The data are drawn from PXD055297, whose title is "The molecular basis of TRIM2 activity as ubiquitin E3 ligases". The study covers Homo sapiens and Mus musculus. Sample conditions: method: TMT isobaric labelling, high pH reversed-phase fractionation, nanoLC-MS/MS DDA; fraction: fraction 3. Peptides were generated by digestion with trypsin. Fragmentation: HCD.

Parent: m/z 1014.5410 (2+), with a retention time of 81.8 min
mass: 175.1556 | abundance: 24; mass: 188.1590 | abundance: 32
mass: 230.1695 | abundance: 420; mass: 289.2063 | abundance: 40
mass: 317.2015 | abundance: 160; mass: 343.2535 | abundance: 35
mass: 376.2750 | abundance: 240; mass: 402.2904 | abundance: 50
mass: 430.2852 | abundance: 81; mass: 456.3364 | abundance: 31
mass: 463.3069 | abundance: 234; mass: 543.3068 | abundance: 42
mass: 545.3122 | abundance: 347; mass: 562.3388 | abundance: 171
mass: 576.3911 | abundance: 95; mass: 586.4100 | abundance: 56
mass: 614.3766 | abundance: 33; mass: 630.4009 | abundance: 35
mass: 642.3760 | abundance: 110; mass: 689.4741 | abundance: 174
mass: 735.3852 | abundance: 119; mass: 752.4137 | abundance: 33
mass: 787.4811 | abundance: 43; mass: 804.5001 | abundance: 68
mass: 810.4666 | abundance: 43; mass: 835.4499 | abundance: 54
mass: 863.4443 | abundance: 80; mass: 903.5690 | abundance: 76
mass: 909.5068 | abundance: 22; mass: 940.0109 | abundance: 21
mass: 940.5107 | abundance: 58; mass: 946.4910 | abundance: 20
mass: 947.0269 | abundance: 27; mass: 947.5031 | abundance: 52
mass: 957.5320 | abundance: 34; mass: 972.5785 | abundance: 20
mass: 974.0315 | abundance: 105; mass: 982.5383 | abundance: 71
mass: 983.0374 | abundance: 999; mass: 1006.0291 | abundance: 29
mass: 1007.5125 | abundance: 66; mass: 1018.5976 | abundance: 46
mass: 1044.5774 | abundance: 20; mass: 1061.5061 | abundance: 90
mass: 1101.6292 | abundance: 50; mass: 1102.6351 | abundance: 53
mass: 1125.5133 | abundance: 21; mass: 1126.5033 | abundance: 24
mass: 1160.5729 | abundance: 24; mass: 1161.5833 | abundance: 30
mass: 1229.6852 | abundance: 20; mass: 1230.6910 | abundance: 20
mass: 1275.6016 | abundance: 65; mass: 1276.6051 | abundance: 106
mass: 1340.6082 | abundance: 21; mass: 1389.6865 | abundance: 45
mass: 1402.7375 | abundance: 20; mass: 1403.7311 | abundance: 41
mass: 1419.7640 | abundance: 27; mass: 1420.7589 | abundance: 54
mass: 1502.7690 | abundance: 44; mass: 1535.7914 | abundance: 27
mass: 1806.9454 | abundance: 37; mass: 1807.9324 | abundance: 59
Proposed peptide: [TMT6plex]-SLDW[Trp->Kynurenin]QM[Oxidation]DVDLLSK[TMT6plex] (90%)
PTMs: a TMT 6/10/11-plex tag on the N-terminus, oxidation to kynurenine on W4, oxidation on M6 and a TMT 6/10/11-plex tag on K13
Precursor error: +1.2 ppm
Bond coverage: 12 of 12
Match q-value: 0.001
Protein: 26S proteasome non-ATPase regulatory subunit 6 (Psmd6, Q99JI4)
Residues: 60-72
Protein's organism: Mus musculus
Residues the ladder does not order: none
Peaks accounted for: y1 376.2750 | y2 463.3069 | y3 576.3911 | y4 689.4741 | y5 804.5001 | y6 903.5690 | y7 1018.5976 | b1 317.2015 | b2 430.2852 | b3 545.3122 | b4 735.3852 | b5 863.4443 | b7 1125.5133 | y5-NH3 787.4811 | y8-CH4SO 1101.6292 | y9-CH4SO 1229.6852 | y10-CH4SO 1419.7640 | b7-CH4SO 1061.5061 | b8-CH4SO 1160.5729 | b9-CH4SO 1275.6016 | a1 289.2063 | a2 402.2904 | a5 835.4499 | precursor-CH4SO++ 982.5383 | precursor-NH3++ 1006.0291 | cleaved tag 230.1695 | y8-CH4SO 13C 1102.6351 | b8-CH4SO 13C 1161.5833 | y9-CH4SO 13C 1230.6910